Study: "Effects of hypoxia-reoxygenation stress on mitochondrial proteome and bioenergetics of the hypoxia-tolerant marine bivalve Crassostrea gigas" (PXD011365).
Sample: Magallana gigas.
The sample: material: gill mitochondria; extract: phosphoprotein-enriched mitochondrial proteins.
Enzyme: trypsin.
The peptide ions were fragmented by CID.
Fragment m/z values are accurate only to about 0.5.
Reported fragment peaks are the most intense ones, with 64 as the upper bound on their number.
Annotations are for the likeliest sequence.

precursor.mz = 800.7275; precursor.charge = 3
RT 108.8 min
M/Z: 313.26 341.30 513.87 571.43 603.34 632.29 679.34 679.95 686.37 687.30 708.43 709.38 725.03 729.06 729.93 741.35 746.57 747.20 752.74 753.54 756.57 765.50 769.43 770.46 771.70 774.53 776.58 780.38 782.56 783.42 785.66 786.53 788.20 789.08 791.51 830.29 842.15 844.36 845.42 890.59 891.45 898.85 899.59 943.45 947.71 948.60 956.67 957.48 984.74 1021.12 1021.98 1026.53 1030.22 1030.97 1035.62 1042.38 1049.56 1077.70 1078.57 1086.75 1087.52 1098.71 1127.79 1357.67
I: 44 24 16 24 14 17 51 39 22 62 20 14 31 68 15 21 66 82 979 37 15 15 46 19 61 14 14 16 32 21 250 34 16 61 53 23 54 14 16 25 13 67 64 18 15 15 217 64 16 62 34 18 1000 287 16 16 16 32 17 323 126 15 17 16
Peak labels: -
Candidate: none found